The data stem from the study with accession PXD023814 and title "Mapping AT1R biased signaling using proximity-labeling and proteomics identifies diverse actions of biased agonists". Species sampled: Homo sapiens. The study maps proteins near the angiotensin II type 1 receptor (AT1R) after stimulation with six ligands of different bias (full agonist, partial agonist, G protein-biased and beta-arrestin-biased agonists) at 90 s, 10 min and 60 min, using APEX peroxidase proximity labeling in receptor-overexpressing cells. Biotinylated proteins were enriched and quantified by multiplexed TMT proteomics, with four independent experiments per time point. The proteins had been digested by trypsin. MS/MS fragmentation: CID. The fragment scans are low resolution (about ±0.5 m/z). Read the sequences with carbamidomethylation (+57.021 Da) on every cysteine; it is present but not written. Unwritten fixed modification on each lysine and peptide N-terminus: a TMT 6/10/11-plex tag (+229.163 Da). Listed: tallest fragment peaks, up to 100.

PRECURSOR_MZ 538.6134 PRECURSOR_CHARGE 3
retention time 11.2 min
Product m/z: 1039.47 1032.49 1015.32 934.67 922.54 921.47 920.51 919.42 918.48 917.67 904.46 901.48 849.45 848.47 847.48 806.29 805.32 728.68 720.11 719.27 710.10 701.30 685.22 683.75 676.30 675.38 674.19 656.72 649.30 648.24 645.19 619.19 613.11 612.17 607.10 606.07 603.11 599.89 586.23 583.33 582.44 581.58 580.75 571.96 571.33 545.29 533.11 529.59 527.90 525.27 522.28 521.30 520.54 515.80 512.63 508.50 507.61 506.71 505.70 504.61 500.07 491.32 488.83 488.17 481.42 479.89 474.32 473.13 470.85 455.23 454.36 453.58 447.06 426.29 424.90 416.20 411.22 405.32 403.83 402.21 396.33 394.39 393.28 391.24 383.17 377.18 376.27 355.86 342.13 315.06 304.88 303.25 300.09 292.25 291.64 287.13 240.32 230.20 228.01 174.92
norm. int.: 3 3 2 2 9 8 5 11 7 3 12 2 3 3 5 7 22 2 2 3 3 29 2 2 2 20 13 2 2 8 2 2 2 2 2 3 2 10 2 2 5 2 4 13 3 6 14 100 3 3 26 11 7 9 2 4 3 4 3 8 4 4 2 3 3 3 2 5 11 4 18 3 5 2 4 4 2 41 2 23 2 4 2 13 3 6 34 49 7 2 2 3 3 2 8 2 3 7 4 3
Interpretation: SHQQVMEELQR
Assignment confidence: 99%
Also possible: none
Molecular formula: C64[13C]4H113N20[15N]O22S
Monoisotopic mass: 1612.8194 Da
Mass error: -0.7 ppm
Cleavages seen: 8 of 10
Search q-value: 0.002
Protein: TRIO and F-actin-binding protein (TRIOBP, Q9H2D6)
Protein positions: 2121-2131
Cleavage: one end was not made by the enzyme
Explained peaks: b(3)++ 291.64; y(2) 303.25; b(4)++ 355.86; b(5)++ 405.32; y(3) 416.20; b(2) 454.36; b(2) isotope 455.23; b(6)++ 470.85; y(4) 545.29; y(9)-H2O++ 571.96; b(3) 582.44; b(3) isotope 583.33; b(8)++ 599.89; y(5) 674.19; y(6) 805.32; y(6) isotope 806.29; y(7) 904.46; b(6)-H2O 922.54; y(8) 1032.49